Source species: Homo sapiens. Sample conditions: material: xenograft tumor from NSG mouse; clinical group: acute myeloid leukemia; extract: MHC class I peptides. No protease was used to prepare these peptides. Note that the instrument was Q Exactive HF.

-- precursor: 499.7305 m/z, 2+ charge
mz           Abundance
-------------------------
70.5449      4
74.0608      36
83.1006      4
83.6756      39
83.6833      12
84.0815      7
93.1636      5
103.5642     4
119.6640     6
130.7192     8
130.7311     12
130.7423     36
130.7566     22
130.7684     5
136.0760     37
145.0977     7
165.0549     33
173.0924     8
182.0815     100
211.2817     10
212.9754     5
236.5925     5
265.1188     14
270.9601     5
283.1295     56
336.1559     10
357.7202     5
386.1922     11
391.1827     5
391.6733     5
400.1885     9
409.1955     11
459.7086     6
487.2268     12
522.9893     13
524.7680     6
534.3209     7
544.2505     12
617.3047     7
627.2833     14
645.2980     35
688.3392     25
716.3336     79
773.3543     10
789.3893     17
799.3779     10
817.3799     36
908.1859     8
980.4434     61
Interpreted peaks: 182.08 [y1]; 716.33 [b7]; 283.13 [y2]; 136.08 [imm. Y]; 817.38 [b8]; 74.06 [imm. T]; 645.30 [b6]; 688.34 [a7]; 789.39 [a8]; 265.12 [y2-H2O]; 627.28 [b6-H2O]; 544.25 [b5]; 487.23 [b4]; 409.20 [b8++]; 799.38 [b8-H2O]; 336.16 [y3-H2O]; 400.19 [b8-H2O++]; 173.09 [internal TA]; 145.10 [internal TA-CO]; 617.30 [a6]
Ranked matches: {"SRNEGTATY": 0.99}
Formula: C40H63N13O17 | Calculated mass: 997.4465 Da | Mass error: -0.0 ppm | Cleavages seen: 5 of 8 | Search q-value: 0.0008 | Protein: Junction plakoglobin (JUP, P14923) | Residues: 636-644 | Organism: Homo sapiens | Order not fixed by the main ion series: S1-E4